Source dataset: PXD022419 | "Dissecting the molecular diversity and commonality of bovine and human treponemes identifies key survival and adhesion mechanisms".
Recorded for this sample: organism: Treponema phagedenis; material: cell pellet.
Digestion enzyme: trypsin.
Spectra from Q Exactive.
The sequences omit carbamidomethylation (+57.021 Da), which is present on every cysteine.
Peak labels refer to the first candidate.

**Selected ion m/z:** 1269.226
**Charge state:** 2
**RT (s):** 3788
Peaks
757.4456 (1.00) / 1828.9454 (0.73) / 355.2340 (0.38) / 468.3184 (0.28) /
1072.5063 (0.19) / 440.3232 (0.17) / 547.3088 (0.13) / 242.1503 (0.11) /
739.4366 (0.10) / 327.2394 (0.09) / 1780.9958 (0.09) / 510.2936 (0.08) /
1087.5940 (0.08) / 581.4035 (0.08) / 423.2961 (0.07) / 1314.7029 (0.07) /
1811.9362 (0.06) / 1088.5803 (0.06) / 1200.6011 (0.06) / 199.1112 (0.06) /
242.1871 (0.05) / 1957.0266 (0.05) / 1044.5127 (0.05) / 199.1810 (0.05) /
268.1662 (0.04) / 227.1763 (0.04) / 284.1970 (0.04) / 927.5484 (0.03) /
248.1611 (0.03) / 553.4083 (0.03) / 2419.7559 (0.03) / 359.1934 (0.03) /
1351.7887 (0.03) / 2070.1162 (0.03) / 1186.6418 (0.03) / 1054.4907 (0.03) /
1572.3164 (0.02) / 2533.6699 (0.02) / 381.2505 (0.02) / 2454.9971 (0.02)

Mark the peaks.
248.1611	y2 +TK
547.3088	y5 +GLE
757.4456	y7 +PL
927.5484	y9 +GI
1087.5940	y10 +C
1186.6418	y11 +V
1314.7029	y12 +Q
1828.9454	y18
1957.0266	y19 +K
2070.1162	y20 +L
227.1763	b2 +II
355.2340	b4 +AG
468.3184	b5 +L
581.4035	b6 +L
1351.7887	b14
1780.9958	b18
359.1934	y3-H2O
739.4366	y7-H2O
1811.9362	y18-NH3
199.1810	a2
327.2394	a4
440.3232	a5
553.4083	a6
242.1503	int. IAG
242.1871	int. LK
268.1662	int. GIP
284.1970	int. GLL
381.2505	int. GIPL
510.2936	int. PLGLE

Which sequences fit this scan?
IIAGLLKPSSGSVQVCGIPLGLETK
Reliability: 98%